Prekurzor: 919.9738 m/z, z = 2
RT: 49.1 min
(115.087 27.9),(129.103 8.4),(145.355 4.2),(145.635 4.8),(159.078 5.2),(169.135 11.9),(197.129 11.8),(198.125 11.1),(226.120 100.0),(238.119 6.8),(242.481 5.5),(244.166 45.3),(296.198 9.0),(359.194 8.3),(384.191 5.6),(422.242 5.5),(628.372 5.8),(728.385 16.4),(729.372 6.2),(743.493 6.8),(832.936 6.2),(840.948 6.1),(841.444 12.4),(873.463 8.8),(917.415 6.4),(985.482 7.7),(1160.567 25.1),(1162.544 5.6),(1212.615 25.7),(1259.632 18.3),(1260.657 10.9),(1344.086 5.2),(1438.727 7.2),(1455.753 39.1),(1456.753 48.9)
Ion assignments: y(2) +PK = 244.166; y(3) +D = 359.194; y(6) +GVL = 628.372; y(8) +NM = 873.463; y(11) +SEA = 1160.567; y(12) +V = 1259.632; y(14) +PV = 1455.753; y(14)²⁺ = 728.385; y(16)²⁺ +PQ = 840.948; b(2) +GT = 159.078; b(4) +PQ = 384.191; y(1)-H2O = 129.103; y(14)-NH3 = 1438.727; b(3)-H2O = 238.119; int. PVV = 296.198; int. PQPV = 422.242; y(14) M+1 = 1456.753
Peptide candidates: {"GTPQPVVSEANMGVLDPK": "90%"}
Calculated mass: 1837.9244 Da
Matched intensity: 50%
Cleavages seen: 8 of 17
Protein: Carbon monoxide dehydrogenase (SAMN02745219_00981, A0A1M6DNC7)
Location: 258-275
Measured neutral mass: 1837.933 Da
Specificity: one end was not made by the enzyme
Residues the ladder does not order: G1-T2, P3-Q4, P5-V6, S8-A10, N11-M12, G13-L15, P17-K18

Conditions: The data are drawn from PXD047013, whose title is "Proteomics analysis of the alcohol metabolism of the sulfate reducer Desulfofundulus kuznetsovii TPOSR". Species: Desulfofundulus sp. TPOSR. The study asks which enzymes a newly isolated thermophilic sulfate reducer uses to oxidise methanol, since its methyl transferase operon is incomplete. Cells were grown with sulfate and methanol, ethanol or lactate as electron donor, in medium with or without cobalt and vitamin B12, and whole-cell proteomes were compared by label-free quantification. The sample: strain: TPOSR (DSM 110707); genome: GCF_011393055.1; material: cells; treatment: methanol (20 mM) as electron donor; time: mid-exponential phase. Enzyme: trypsin. The mass spectrometer used was Orbitrap Exploris 480, with HCD as the fragmentation method.